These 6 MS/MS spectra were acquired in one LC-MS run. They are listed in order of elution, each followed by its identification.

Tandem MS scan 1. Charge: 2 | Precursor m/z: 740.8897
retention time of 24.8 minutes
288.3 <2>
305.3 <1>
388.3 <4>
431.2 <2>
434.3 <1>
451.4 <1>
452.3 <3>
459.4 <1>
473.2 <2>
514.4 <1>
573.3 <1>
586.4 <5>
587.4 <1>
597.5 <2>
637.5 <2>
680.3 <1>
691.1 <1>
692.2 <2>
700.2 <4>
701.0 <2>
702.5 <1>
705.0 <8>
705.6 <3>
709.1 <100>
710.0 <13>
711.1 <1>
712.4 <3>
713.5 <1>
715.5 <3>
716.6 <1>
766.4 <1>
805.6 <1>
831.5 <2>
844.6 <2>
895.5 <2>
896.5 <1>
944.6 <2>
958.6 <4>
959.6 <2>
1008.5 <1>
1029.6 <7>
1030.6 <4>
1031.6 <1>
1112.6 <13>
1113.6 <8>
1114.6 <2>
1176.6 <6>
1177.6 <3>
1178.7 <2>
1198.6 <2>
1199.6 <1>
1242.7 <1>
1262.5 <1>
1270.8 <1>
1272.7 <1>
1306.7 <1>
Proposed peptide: [iTRAQ8plex]-M[Oxidation]ANEEIAQVR (90%)
Identified fragments: 1029.6 y9 | 586.4 y5 | 1030.6 y9 M+1 | 958.6 y8 | 715.5 y6 | 452.3 b1 | 473.2 y4 | 895.5 b5 | 844.6 y7 | 959.6 y8 M+1 | 716.6 y6 M+1 | 896.5 b5 M+1 | 1306.7 b9 | 587.4 y5 M+1

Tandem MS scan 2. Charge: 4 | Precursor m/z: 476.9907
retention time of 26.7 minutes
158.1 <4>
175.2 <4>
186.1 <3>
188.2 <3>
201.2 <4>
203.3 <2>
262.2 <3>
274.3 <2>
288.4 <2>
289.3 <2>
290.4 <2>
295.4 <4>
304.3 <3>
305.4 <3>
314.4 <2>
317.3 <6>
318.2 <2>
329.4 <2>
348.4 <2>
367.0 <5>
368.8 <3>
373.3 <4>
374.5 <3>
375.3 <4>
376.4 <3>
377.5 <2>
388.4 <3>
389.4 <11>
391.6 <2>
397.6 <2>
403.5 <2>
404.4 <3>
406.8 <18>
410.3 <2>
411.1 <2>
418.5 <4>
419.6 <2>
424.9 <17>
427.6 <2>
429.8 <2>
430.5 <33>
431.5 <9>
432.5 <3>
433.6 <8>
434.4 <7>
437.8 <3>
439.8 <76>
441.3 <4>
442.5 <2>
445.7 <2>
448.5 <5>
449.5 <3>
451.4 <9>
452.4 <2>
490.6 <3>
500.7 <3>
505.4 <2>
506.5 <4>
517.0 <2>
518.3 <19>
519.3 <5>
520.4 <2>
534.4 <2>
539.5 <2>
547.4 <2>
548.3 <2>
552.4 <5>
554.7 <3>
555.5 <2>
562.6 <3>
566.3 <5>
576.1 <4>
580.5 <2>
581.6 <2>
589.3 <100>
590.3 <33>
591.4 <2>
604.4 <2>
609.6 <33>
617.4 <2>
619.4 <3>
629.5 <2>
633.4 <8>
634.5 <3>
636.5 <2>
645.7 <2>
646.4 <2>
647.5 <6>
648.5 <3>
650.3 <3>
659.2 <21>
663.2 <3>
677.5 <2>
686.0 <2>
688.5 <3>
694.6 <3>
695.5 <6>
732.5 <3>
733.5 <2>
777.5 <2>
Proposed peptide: [iTRAQ8plex]-DHASIQM[Oxidation]NVAEVDR (95%)
Identified fragments: 589.3 y5 | 590.3 y5 M+1 | 609.6 b8^2 | 659.2 b9^2 | 518.3 y4 | 389.4 y3 | 519.3 y4 M+1 | 175.2 y1 | 688.5 y6

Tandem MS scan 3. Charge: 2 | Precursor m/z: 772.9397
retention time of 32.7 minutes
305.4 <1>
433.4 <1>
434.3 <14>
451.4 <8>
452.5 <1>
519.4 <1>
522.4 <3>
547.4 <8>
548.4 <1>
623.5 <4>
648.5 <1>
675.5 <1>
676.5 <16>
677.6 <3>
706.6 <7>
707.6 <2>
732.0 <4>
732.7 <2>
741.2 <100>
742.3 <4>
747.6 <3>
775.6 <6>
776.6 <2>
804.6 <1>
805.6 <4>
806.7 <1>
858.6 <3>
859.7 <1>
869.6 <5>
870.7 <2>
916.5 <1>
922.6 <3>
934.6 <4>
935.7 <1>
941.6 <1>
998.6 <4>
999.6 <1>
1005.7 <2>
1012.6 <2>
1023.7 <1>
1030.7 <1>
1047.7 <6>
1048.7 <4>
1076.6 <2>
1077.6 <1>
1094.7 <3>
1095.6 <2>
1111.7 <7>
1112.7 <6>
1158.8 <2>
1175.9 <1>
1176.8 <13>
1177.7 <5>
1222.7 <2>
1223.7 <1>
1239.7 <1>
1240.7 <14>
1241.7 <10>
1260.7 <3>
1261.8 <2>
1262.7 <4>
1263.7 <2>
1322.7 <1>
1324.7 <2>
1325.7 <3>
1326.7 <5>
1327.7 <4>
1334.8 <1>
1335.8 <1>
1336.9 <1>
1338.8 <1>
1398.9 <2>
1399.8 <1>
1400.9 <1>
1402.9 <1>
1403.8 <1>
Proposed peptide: [iTRAQ8plex]-ELEVM[Oxidation]TAK[iTRAQ8plex] (99%)
Identified fragments: 676.5 b3 | 434.3 b1 | 451.4 y1 | 547.4 b2 | 1111.7 y7 | 1112.7 y7 M+1 | 775.6 b4 | 869.6 y5 | 623.5 y3 | 998.6 y6 | 922.6 b5 | 522.4 y2 | 677.6 b3 M+1 | 747.6 a4 | 776.6 b4 M+1 | 870.7 y5 M+1 | 999.6 y6 M+1 | 548.4 b2 M+1 | 452.5 y1 M+1

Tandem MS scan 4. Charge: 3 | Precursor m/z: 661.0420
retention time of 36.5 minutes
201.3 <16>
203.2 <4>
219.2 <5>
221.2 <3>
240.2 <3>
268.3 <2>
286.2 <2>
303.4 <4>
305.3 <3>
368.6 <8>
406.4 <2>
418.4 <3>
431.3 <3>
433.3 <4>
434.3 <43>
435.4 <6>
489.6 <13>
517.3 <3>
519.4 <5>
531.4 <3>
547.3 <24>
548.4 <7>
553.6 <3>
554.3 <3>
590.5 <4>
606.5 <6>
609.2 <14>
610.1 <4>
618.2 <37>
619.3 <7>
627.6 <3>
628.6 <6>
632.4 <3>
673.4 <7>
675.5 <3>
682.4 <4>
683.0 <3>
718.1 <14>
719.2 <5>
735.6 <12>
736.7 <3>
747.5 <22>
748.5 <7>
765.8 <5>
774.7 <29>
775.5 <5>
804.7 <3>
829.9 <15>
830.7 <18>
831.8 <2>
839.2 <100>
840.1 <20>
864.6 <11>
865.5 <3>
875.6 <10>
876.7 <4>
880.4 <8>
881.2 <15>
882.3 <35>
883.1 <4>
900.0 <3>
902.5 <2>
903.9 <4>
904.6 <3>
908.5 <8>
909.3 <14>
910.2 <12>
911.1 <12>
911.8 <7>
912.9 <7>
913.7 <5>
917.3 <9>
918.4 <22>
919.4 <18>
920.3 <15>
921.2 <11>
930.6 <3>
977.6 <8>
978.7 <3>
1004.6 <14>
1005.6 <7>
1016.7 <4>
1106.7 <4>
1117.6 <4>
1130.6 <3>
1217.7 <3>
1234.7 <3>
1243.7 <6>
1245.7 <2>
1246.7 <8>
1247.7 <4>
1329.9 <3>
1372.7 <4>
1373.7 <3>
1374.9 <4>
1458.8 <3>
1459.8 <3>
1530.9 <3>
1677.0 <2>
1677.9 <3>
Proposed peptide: [iTRAQ8plex]-ELAEQELEK[iTRAQ8plex]QR (99%)
Identified fragments: 434.3 b1 | 618.2 y7^2 | 774.7 y10^2 | 547.3 b2 | 747.5 b4 | 1004.6 b6 | 718.1 y9^2 | 489.6 y5^2 | 735.6 y3 | 864.6 y4 | 875.6 b5 | 368.6 y3^2 | 977.6 y5 | 1246.7 b8 | 548.4 b2 M+1 | 748.5 b4 M+1 | 1005.6 b6 M+1 | 435.4 b1 M+1 | 519.4 a2 | 1117.6 b7 | 1247.7 b8 M+1 | 590.5 a3 | 1106.7 y6 | 682.4 y8^2 | 876.7 b5 M+1 | 303.4 y2 | 978.7 y5 M+1 | 736.7 y3 M+1 | 1217.7 y7-NH3 | 1234.7 y7 | 865.5 y4 M+1 | 1530.9 y10-NH3 | 406.4 a1 | 286.2 y2-NH3

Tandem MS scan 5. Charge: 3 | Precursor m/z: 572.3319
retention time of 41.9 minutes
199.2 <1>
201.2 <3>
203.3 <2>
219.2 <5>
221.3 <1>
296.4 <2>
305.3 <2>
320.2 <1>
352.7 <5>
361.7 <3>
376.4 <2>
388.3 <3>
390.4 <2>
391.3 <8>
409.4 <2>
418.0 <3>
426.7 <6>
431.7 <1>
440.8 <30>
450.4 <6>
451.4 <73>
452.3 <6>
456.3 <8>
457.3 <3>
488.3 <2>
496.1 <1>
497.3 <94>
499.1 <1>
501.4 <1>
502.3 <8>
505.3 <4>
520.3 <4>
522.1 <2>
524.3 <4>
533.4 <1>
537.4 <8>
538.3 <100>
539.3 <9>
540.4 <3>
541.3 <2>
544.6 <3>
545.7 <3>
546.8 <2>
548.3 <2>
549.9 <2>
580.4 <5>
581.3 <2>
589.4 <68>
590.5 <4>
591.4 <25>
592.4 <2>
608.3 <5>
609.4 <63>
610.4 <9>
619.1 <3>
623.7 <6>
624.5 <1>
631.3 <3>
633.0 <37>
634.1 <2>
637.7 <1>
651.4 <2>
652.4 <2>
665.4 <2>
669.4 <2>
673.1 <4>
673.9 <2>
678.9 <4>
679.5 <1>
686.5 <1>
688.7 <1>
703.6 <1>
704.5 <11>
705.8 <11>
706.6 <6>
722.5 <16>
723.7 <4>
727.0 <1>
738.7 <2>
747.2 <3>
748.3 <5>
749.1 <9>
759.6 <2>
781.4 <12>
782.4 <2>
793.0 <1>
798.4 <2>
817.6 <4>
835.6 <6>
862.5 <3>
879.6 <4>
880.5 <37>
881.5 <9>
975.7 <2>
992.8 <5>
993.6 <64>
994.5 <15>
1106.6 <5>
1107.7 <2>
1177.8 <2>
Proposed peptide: [iTRAQ8plex]-AEM[Oxidation]EVLLASK[iTRAQ8plex] (99%)
Identified fragments: 538.3 y2 | 497.3 b6^2 | 451.4 y1 | 589.4 b8^2 | 993.6 b6 | 609.4 y3 | 880.5 b5 | 633.0 b9^2 | 440.8 b5^2 | 591.4 y3-H2O | 722.5 y4 | 994.5 b6 M+1 | 781.4 b4 | 704.5 y4-H2O | 539.3 y2 M+1 | 610.4 y3 M+1 | 881.5 b5 M+1 | 391.3 b4^2 | 835.6 y5 | 452.3 y1 M+1 | 1106.6 b7 | 580.4 b8-H2O^2 | 817.6 y5-H2O | 520.3 y2-H2O | 505.3 b2 | 723.7 y4 M+1 | 361.7 y4^2 | 862.5 b5-H2O | 305.3 y3^2 | 1107.7 b7 M+1 | 782.4 b4 M+1 | 592.4 y3-H2O M+1

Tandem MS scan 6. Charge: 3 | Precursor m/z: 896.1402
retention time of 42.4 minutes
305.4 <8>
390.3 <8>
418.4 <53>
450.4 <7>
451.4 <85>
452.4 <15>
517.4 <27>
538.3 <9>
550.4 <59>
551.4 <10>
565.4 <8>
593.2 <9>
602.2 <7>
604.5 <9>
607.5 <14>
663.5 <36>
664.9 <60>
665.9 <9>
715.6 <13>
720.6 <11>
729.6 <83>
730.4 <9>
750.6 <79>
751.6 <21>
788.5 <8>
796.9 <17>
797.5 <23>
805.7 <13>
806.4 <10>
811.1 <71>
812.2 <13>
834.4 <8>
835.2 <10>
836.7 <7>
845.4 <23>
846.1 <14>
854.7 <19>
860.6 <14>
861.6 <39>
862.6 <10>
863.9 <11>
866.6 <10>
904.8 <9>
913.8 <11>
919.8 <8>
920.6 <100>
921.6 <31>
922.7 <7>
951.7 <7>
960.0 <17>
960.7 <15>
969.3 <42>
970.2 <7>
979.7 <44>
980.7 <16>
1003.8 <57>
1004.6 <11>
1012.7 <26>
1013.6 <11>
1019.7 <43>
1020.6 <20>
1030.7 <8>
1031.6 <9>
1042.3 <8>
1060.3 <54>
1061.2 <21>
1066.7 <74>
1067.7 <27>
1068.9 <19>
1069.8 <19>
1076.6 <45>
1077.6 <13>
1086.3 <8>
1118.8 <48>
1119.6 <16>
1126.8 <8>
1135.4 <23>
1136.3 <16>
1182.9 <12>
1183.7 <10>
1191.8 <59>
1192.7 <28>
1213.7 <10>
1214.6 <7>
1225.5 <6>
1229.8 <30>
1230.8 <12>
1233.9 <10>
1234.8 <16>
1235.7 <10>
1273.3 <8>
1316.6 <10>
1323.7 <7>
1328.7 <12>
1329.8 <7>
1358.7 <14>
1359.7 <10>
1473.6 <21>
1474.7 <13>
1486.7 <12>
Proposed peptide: [iTRAQ8plex]-IVSSNDVGHDEYSTQSLVK[iTRAQ8plex] (99%)
Identified fragments: 920.6 b6 | 451.4 y1 | 729.6 b11^2 | 750.6 y4 | 1066.7 y7 | 811.1 b12^2 | 664.9 b10^2 | 550.4 y2 | 1003.8 b16-H2O^2 | 1060.3 b17-H2O^2 | 418.4 b1 | 1118.8 b18^2 | 1076.6 b8 | 979.7 y6 | 1019.7 b7 | 969.3 b15^2 | 861.6 y5-NH3 | 663.5 y3 | 921.6 b6 M+1 | 1229.8 y8 | 517.4 b2 | 1067.7 y7 M+1 | 1012.7 b16^2 | 1135.4 y18^2 | 751.6 y4 M+1 | 1020.6 b7 M+1 | 854.7 b13^2 | 960.0 b15-H2O^2 | 980.7 y6 M+1 | 452.4 y1 M+1 | 1358.7 y9 | 860.6 y5-H2O | 607.5 b9^2 | 1077.6 b8 M+1 | 1328.7 b10 | 1230.8 y8 M+1 | 1213.7 b9 | 1359.7 y9 M+1 | 862.6 y5-NH3 M+1 | 551.4 y2 M+1 | 604.5 b3 | 1042.3 y16^2 | 788.5 b5-NH3 | 834.4 y12^2 | 390.3 a1 | 1329.8 b10 M+1 | 1214.6 b9 M+1

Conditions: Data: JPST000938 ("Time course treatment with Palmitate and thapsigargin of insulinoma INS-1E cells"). Origin (species): Rattus rattus. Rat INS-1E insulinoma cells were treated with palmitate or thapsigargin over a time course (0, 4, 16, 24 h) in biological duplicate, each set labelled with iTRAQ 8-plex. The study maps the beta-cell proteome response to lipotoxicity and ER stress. Recorded for this sample: material: INS-1E insulinoma cells; strain: INS-1E. Protein cleavage by trypsin. Instrument and fragmentation method: LTQ Orbitrap Velos, CID. Fragment masses are of low resolution, good to about 0.5 m/z.